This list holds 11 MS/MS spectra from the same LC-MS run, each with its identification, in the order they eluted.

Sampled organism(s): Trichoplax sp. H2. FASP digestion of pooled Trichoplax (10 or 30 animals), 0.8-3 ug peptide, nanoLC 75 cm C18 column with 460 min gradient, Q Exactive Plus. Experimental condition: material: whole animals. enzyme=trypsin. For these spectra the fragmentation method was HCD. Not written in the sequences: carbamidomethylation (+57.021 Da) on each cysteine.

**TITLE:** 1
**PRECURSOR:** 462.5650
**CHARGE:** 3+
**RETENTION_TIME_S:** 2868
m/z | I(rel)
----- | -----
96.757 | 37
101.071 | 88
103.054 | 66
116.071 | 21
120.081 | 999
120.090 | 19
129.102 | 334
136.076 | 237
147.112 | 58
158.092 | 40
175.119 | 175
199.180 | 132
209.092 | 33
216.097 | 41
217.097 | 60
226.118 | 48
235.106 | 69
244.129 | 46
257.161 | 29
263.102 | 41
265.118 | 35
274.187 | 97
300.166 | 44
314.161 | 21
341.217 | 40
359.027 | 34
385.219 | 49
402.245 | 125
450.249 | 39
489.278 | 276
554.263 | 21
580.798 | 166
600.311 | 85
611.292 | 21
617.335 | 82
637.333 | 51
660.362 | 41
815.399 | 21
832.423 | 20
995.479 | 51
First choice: FDKYTNQSQVR
Reliability: firm
Modifications: none; Explained intensity: 69%; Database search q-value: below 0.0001; Source protein: Nucleolar protein 58 (TRIADDRAFT_30778, B3S885)
Fragment annotation: {"175.12": "y1", "274.19": "y2", "402.25": "y3", "489.28": "y4", "617.34": "y5", "832.42": "y7", "995.48": "y8", "263.10": "b2", "554.26": "b4", "158.09": "y1-NH3", "257.16": "y2-NH3", "385.22": "y3-NH3", "600.31": "y5-NH3", "300.17": "y5-H2O 2+", "815.40": "y7-NH3", "611.29": "y10-NH3 2+", "235.11": "a2", "216.10": "internal TN", "244.13": "internal DK", "265.12": "internal YT", "101.07": "imm Q", "120.08": "imm F", "136.08": "imm Y"}

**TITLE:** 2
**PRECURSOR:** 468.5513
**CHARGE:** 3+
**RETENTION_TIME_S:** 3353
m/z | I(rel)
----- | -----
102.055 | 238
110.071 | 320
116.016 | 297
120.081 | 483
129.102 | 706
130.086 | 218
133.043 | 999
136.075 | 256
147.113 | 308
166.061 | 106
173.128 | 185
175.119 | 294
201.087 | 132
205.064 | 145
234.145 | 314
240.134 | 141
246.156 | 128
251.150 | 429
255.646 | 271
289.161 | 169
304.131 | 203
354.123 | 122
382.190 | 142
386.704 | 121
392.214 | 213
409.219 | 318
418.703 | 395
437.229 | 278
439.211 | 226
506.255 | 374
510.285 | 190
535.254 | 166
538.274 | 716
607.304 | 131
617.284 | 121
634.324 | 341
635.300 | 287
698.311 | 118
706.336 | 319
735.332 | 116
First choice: IHMGVCAENSASK
Reliability: firm
Modifications: only the fixed ones; Explained intensity: 48%; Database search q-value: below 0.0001; Source protein: acetyl-CoA C-acetyltransferase (TRIADDRAFT_60963, B3S9M7)
Fragment annotation: {"147.11": "y1", "234.15": "y2", "392.21": "y4", "506.26": "y5", "635.30": "y6", "706.34": "y7", "251.15": "b2", "382.19": "b3", "439.21": "b4", "698.31": "b6", "129.10": "y1-H2O", "130.09": "y1-NH3", "617.28": "y6-H2O", "102.06": "imm E", "110.07": "imm H", "133.04": "imm C(cam)"}

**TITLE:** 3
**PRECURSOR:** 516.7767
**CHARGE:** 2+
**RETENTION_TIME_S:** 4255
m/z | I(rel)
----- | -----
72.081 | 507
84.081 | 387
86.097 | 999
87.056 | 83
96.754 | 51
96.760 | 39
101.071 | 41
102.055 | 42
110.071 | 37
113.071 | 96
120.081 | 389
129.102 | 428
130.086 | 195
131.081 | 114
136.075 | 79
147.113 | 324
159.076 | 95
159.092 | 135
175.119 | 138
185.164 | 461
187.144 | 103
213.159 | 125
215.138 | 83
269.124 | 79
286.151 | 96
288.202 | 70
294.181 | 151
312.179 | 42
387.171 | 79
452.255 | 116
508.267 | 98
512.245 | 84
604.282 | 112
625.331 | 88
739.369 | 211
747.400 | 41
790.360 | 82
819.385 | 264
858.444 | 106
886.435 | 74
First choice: ERPELNFK
Reliability: firm
Modifications: none; Explained intensity: 59%; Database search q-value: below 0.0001; Source protein: Glycosyl hydrolase family 13 catalytic domain-containing protein (TRIADDRAFT_51166, B3SCR2)
Fragment annotation: {"147.11": "y1", "294.18": "y2", "747.40": "y6", "452.26": "y7 2+", "286.15": "b2", "512.25": "b4", "625.33": "b5", "739.37": "b6", "886.44": "b7", "129.10": "y1-H2O", "130.09": "y1-NH3", "269.12": "b2-NH3", "102.06": "a1", "858.44": "a7", "508.27": "p-NH3 2+", "84.08": "imm K-NH3", "86.10": "imm L/I", "87.06": "imm N", "120.08": "imm F"}

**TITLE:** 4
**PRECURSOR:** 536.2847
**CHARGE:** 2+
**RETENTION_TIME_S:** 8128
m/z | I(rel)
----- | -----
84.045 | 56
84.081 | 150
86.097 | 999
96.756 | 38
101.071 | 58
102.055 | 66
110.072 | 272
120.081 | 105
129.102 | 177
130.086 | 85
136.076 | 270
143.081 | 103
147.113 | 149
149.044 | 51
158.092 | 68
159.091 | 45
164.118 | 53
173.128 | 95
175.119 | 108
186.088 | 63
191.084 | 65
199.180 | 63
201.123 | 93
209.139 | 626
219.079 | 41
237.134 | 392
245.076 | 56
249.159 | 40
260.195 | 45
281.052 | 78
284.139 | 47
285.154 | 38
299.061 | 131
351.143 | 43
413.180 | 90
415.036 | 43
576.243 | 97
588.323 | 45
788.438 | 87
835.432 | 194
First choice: HVPWEYIK
Reliability: good
Modifications: none; Explained intensity: 71%; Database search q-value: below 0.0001; Source protein: ERAP1-like C-terminal domain-containing protein (TRIADDRAFT_55462, B3RUY9)
Fragment annotation: {"147.11": "y1", "260.20": "y2", "835.43": "y6", "237.13": "b2", "129.10": "y1-H2O", "130.09": "y1-NH3", "209.14": "a2", "284.14": "internal PW", "413.18": "internal PWE", "576.24": "internal PWEY", "84.05": "imm E-H2O", "84.08": "imm K-NH3", "86.10": "imm L/I", "102.06": "imm E", "110.07": "imm H", "136.08": "imm Y", "159.09": "imm W"}

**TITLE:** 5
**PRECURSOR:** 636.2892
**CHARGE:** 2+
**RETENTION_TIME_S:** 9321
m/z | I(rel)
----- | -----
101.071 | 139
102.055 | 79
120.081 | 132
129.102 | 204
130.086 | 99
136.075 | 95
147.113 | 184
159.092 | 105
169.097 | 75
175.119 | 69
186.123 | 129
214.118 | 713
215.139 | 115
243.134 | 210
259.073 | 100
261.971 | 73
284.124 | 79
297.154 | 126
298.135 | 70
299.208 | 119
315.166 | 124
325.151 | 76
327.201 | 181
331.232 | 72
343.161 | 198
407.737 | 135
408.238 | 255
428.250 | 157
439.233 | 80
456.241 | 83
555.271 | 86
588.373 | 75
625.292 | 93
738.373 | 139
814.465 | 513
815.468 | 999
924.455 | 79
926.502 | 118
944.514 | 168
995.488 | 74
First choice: EM(ox)AWIADTYR
Reliability: good
Modifications: oxidation on M2; Explained intensity: 15%; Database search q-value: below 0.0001; Source protein: Glutamate dehydrogenase (TRIADDRAFT_36699, B3SB32)
Fragment annotation: {"175.12": "y1", "439.23": "y3", "625.29": "y5", "738.37": "y6", "924.46": "y7", "995.49": "y8", "259.07": "b2-H2O", "284.12": "b3-CH4SO", "102.06": "a1", "136.08": "imm Y", "159.09": "imm W"}
Apparently also in the isolation window: GGVLEPEGTVAIK, charge 2, m/z 635.36; its peaks: y1 147.11, b3 214.12, b4 327.20, y3 331.23, b5 456.24, y6 588.37, y8 814.47

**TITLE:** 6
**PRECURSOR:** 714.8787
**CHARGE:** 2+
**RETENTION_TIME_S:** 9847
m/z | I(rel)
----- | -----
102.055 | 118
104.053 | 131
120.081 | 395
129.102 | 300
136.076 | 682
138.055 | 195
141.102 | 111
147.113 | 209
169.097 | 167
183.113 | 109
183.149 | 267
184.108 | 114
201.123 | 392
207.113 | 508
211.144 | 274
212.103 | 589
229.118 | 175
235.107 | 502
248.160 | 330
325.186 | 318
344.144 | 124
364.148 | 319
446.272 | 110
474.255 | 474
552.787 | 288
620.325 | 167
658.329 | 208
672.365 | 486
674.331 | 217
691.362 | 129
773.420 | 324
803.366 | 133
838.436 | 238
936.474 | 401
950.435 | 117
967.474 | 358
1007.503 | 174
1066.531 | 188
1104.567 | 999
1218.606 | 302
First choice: LPNPAYTPEISAR
Reliability: firm
Modifications: none; Explained intensity: 55%; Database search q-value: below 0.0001; Source protein: AAA+ ATPase domain-containing protein (TRIADDRAFT_56504, B3RYB9)
Fragment annotation: {"446.27": "y4", "672.37": "y6", "773.42": "y7", "936.47": "y8", "1007.50": "y9", "1104.57": "y10", "552.79": "y10 2+", "1218.61": "y11", "658.33": "y12 2+", "211.14": "b2", "325.19": "b3", "183.15": "a2", "141.10": "internal PA-CO", "169.10": "internal PA", "183.11": "internal IS-H2O", "184.11": "internal PN-CO", "201.12": "internal IS", "212.10": "internal PN", "102.06": "imm E", "136.08": "imm Y"}
Apparently also in the isolation window: YAEVEFATVDASK, charge 2, m/z 715.35; its peaks: y1 147.11, b2 235.11, b3 364.15, y6 620.33, y7 691.36, y9 967.47, y10 1066.53

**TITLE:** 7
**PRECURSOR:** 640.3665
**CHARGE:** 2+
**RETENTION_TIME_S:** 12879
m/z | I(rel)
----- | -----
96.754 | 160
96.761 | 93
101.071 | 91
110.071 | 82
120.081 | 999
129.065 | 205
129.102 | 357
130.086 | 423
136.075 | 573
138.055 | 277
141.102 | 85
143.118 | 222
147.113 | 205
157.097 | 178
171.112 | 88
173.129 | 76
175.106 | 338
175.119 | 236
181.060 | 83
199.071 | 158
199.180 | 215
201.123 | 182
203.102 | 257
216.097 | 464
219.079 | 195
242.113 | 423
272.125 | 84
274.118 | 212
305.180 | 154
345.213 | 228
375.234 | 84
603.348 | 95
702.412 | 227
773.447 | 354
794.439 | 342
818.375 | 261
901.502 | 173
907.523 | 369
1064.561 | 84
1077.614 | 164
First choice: TTGILFTQITGK
Reliability: good
Modifications: none; Explained intensity: 42%; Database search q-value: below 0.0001; Source protein: Cupin-like domain-containing protein (TRIADDRAFT_64103, B3S1W2)
Fragment annotation: {"147.11": "y1", "305.18": "y3", "794.44": "y7", "907.52": "y8", "203.10": "b2", "129.10": "y1-H2O", "130.09": "y1-NH3", "242.11": "b3-H2O", "175.11": "a2", "101.07": "imm Q", "120.08": "imm F"}
Apparently also in the isolation window: TNYQAVLDSIR, charge 2, m/z 640.34; its peaks: y1 175.12, b2 216.10, y3 375.23, y5 603.35, y6 702.41, y7 773.45, y8 901.50

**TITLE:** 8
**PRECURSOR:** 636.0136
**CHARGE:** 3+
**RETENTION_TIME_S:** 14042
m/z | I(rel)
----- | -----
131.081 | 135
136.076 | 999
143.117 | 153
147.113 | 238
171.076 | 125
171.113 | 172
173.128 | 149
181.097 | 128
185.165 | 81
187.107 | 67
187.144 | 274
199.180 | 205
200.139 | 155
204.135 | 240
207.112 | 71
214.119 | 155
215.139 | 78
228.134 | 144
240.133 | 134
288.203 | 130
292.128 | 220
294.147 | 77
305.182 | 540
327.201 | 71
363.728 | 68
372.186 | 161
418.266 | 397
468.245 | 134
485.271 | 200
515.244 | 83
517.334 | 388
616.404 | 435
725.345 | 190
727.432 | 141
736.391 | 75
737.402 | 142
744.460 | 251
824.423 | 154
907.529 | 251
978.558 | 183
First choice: ASVNLPTSSAAYQVVITGK
Reliability: firm
Modifications: none; Explained intensity: 77%; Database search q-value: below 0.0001; Source protein: MAM domain-containing protein (TRIADDRAFT_64188, B3S5U0)
Fragment annotation: {"147.11": "y1", "204.14": "y2", "305.18": "y3", "418.27": "y4", "517.33": "y5", "616.40": "y6", "744.46": "y7", "907.53": "y8", "978.56": "y9", "372.19": "b4", "485.27": "b5", "187.11": "y2-NH3", "727.43": "y7-NH3", "363.73": "y7-H2O 2+", "240.13": "b3-H2O", "468.25": "b5-NH3", "131.08": "a2", "187.14": "internal IT-CO", "200.14": "internal NL-CO", "214.12": "internal VN", "215.14": "internal IT", "228.13": "internal NL", "292.13": "internal YQ", "327.20": "internal VNL", "515.24": "internal PTSSAA", "136.08": "imm Y"}

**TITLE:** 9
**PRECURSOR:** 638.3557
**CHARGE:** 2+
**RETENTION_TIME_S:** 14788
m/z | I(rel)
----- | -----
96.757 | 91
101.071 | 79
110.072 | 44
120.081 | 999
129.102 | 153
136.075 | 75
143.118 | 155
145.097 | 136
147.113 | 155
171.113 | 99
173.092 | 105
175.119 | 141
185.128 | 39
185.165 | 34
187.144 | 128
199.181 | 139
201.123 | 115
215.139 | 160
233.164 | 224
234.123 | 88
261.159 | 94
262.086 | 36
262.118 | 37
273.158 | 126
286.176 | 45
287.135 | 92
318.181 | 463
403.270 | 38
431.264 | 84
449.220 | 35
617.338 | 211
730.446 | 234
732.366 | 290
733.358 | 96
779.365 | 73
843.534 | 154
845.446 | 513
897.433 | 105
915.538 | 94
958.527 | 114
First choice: GLFIIDGNGTLR
Reliability: firm
Modifications: none; Explained intensity: 61%; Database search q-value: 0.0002; Source protein: thioredoxin-dependent peroxiredoxin (TRIADDRAFT_37495, B3RUE8)
Fragment annotation: {"175.12": "y1", "617.34": "y6", "732.37": "y7", "845.45": "y8", "958.53": "y9", "171.11": "b2", "318.18": "b3", "431.26": "b4", "143.12": "a2", "403.27": "a4", "187.14": "internal TL-CO", "215.14": "internal TL", "233.16": "internal LF-CO", "261.16": "internal LF", "120.08": "imm F"}

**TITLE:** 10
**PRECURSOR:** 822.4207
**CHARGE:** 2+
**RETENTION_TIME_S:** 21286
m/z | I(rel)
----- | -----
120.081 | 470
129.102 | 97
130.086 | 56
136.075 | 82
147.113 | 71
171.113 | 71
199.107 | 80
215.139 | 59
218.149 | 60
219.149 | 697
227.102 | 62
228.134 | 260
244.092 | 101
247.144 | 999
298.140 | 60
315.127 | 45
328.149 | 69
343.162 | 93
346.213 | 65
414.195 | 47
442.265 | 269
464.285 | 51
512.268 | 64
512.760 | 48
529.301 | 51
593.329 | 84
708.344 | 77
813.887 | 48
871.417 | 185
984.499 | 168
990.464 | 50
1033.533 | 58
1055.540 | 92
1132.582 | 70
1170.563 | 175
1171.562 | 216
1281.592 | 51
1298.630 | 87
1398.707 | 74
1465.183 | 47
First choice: VFVQDAIYDEFVAK
Reliability: firm
Modifications: none; Explained intensity: 78%; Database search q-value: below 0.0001; Source protein: Aldehyde dehydrogenase domain-containing protein (TRIADDRAFT_37388, B3RSM9)
Fragment annotation: {"147.11": "y1", "218.15": "y2", "464.29": "y4", "593.33": "y5", "871.42": "y7", "984.50": "y8", "1055.54": "y9", "1170.56": "y10", "1298.63": "y11", "247.14": "b2", "346.21": "b3", "129.10": "y1-H2O", "130.09": "y1-NH3", "1281.59": "y11-NH3", "219.15": "a2", "171.11": "internal VA", "228.13": "internal VQ", "244.09": "internal QD", "315.13": "internal QDA", "343.16": "internal VQD", "414.20": "internal VQDA", "120.08": "imm F", "136.08": "imm Y", "1171.56": "y10 M+1"}

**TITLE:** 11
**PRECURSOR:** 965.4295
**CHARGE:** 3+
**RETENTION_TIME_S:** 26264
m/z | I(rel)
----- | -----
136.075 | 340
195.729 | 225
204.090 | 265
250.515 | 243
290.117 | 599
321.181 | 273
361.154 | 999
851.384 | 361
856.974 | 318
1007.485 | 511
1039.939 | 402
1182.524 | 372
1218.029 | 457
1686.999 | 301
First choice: TGMAVAATLCINDEGDMHGVSTADCAVK
Reliability: good
Modifications: only the fixed ones; Explained intensity: 65%; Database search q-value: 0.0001; Source protein: Hcy-binding domain-containing protein (TRIADDRAFT_63716, B3RR62)
Fragment annotation: {"851.38": "y8", "1007.49": "y10", "1039.94": "y19 2+", "1182.52": "y22 2+", "1218.03": "y23 2+", "290.12": "b3", "361.15": "b4"}